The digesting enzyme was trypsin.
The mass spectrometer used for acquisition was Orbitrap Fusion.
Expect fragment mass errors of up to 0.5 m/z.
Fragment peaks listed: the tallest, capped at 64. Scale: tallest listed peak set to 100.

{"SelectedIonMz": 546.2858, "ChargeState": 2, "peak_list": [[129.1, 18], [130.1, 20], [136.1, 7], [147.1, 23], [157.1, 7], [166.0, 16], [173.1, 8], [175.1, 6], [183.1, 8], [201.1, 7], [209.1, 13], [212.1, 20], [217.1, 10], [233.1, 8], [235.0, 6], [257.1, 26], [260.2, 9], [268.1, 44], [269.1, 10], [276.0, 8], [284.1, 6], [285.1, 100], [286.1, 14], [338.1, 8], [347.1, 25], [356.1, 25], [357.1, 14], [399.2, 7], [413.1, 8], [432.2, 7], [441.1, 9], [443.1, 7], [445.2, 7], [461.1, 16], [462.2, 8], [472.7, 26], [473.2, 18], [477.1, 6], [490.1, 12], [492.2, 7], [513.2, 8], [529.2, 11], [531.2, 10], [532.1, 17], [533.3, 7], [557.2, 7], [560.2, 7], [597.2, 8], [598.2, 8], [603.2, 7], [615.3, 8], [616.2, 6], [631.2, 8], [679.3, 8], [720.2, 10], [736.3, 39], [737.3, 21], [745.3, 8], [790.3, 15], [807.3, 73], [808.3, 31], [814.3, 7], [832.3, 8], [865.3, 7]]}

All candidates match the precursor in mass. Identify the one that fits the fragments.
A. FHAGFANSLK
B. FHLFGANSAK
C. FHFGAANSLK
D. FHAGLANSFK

A fits best. Matched b and y ions by option: 17 for A, 6 for B, 15 for C and 11 for D.

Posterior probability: 0.99
Marked peaks: y1-18 129.1; y1 147.1; a2 257.1; y2 260.2; b2 285.1; b3-18 338.1; y3 347.1; b3 356.1; b4 413.1; y4-18 443.1; y4 461.1; y9(2+) 472.7; y5 532.1; y5 isotope 533.3; b5 560.2; a6 603.2; b6 631.2; y6 679.3; y7 736.3; y7 isotope 737.3; b7 745.3; y8-17 790.3; y8 807.3; y8 isotope 808.3; b8-18 814.3; b8 832.3